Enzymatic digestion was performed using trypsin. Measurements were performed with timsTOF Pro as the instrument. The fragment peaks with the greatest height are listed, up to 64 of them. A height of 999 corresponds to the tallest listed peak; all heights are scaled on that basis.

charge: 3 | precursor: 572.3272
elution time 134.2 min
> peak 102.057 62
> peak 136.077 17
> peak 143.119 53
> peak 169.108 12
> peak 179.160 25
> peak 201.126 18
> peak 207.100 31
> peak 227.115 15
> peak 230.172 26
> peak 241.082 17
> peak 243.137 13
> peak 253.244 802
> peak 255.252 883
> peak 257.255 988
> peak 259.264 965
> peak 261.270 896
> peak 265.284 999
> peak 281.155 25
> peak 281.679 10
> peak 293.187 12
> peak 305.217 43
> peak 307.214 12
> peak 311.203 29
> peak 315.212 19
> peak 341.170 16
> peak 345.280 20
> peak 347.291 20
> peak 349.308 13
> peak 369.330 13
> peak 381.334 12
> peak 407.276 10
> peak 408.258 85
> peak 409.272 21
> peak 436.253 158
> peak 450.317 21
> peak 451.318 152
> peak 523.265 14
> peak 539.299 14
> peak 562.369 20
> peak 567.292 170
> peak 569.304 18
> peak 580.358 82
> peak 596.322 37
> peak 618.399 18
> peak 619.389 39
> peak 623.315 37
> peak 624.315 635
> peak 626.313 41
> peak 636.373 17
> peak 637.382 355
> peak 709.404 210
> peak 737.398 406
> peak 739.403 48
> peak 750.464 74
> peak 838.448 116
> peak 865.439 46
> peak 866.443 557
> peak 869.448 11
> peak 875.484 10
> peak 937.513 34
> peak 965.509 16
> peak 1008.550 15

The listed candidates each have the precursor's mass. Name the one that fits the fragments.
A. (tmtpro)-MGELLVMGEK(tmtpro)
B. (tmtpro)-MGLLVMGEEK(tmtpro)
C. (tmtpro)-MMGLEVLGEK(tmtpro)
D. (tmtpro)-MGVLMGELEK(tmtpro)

It's C: (tmtpro)-MMGLEVLGEK(tmtpro). Totals of matched b and y ions: 4 for A, 4 for B, 10 for C and 3 for D.

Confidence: high, 99%
Ions assigned: 281.68 [y2-H2O 2+]; 408.26 [a1]; 436.25 [b1]; 451.32 [y1]; 539.30 [a2]; 567.29 [b2]; 580.36 [y2]; 596.32 [a3]; 624.32 [b3]; 637.38 [y3]; 709.40 [a4]; 737.40 [b4]; 750.46 [y4]; 838.45 [a5]; 866.44 [b5]; 937.51 [a6]; 965.51 [b6]